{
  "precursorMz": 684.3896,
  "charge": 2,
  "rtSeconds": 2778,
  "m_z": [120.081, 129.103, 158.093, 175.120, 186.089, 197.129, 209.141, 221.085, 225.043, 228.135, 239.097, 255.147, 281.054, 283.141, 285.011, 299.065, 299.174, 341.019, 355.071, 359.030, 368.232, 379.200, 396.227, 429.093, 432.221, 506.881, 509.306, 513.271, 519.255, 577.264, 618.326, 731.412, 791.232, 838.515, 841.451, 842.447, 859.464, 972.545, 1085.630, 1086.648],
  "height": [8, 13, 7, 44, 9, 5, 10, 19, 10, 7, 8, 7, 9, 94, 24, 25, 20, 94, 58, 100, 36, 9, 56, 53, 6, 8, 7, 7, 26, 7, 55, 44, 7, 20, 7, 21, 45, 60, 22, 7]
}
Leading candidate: PGQIIQIVSAADR (99%)
Modified residues: none; Elemental formula: C59H102N18O19; Precursor mass error: +5.7 ppm; Intensity explained: 54%; Backbone bonds with an ion: 8 of 12; Species: Homo sapiens
Matched peaks:
ion	m/z
y1-NH3+	158.093
y1+	175.120
int. GQ	186.089
a3+	255.147
b3+	283.141
int. GQI	299.174
a4+	368.232
b4-NH3+	379.200
b4+	396.227
y4+	432.221
b5+	509.306
y5+	519.255
y6+	618.326
y7+	731.412
y8-H2O+	841.451
y8-NH3+	842.447
y8+	859.464
y9+	972.545
y10+	1085.630

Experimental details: The sample originates from Homo sapiens. Enzyme used for proteolysis: trypsin. Fragmentation was done with HCD.